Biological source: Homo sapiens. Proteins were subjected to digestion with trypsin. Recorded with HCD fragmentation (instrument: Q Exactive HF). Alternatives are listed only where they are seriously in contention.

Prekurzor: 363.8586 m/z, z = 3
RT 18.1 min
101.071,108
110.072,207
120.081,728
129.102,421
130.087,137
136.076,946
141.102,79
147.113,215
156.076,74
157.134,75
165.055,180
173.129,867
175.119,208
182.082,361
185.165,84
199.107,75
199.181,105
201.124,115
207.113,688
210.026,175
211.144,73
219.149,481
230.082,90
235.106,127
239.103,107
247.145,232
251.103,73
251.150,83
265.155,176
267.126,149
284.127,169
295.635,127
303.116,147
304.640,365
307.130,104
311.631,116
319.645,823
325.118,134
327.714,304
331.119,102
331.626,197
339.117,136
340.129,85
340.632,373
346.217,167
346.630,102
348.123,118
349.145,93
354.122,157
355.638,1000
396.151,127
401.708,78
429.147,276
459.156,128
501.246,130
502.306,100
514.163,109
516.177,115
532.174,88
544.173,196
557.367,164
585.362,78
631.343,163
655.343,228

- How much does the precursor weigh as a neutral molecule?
  (m/z − 1.00728) × 3 = 1088.554 Da.

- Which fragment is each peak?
  m/z 110.072: immonium H
m/z 120.081: immonium F
m/z 129.102: y1-H2O
m/z 130.087: y1-NH3
m/z 147.113: y1
m/z 173.129: a2
m/z 201.124: b2
m/z 401.708: y6++
m/z 655.343: y5

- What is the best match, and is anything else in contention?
  TVSFEEHIK, secure, 98%

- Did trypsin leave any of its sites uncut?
  None.